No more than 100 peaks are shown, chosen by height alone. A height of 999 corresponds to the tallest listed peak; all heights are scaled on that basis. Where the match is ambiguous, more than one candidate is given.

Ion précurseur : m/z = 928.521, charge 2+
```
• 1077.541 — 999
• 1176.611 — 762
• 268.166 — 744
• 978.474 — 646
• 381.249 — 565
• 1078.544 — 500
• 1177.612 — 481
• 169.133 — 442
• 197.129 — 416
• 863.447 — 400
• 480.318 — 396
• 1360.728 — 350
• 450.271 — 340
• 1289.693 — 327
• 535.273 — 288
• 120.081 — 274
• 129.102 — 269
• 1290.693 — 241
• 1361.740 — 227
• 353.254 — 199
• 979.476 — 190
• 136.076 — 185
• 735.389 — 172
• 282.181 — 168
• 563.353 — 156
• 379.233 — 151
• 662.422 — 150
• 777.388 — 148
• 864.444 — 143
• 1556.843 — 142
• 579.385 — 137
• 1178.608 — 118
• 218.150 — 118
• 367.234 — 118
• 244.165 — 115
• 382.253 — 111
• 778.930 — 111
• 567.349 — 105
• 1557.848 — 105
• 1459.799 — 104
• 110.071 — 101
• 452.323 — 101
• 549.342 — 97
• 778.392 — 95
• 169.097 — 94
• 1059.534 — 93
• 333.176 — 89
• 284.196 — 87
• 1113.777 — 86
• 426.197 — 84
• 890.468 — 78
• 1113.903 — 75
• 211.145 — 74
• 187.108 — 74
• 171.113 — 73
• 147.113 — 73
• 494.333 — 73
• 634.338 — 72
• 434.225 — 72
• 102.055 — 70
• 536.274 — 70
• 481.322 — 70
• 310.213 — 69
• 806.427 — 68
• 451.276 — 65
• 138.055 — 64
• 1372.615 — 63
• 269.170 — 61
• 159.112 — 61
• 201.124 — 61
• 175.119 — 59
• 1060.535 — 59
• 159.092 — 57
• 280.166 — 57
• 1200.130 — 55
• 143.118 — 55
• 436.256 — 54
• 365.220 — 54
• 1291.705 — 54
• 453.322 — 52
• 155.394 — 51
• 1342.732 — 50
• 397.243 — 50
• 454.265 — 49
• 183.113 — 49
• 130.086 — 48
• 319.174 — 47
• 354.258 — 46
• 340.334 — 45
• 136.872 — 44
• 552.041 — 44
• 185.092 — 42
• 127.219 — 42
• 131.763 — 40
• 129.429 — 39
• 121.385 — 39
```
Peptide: VSLPVALVVDGATVTTDAK - 0.99
PTMs: none
Calculated monoisotopic mass: 1855.0302 Da
Bonds covered: 17 of 18
Observed mass: 1855.027 Da
Residues the ladder does not order: V1-S2
Identified fragments:
| m/z | ion |
|---|---|
| 129.102 | y1-H2O |
| 130.086 | y1-NH3 |
| 143.118 | int VA-CO |
| 147.113 | y1 |
| 159.112 | a2 |
| 169.097 | b2-H2O |
| 169.133 | int PV-CO |
| 171.113 | int VA |
| 187.108 | b2 |
| 197.129 | int PV |
| 201.124 | y2-NH3 |
| 211.145 | int LP |
| 218.150 | y2 |
| 268.166 | int PVA |
| 269.170 | int PVA 13C |
| 282.181 | b3-H2O |
| 284.196 | int VAL |
| 310.213 | int LPV |
| 333.176 | y3 |
| 379.233 | b4-H2O |
| 381.249 | int LPVA |
| 382.253 | int LPVA 13C |
| 397.243 | b4 |
| 434.225 | y4 |
| 480.318 | int PVALV |
| 481.322 | int PVALV 13C |
| 535.273 | y5 |
| 536.274 | y5 13C |
| 549.342 | b6-H2O |
| 567.349 | b6 |
| 579.385 | int PVALVV |
| 634.338 | y6 |
| 662.422 | b7-H2O |
| 735.389 | y7 |
| 778.930 | y16^2 |
| 806.427 | y8 |
| 863.447 | y9 |
| 864.444 | y9 13C |
| 978.474 | y10 |
| 979.476 | y10 13C |
| 1059.534 | y11-H2O |
| 1060.535 | y11-H2O 13C |
| 1077.541 | y11 |
| 1078.544 | y11 13C |
| 1176.611 | y12 |
| 1177.612 | y12 13C |
| 1178.608 | y12 13C2 |
| 1289.693 | y13 |
| 1290.693 | y13 13C |
| 1291.705 | y13 13C2 |
| 1342.732 | y14-H2O |
| 1360.728 | y14 |
| 1361.740 | y14 13C |
| 1459.799 | y15 |
| 1556.843 | y16 |
| 1557.848 | y16 13C |

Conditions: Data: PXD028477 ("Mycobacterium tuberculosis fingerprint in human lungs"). The study's record names Homo sapiens and Mycobacterium tuberculosis H37Rv. Digestion protease: trypsin. These spectra were measured on Q Exactive HF-X.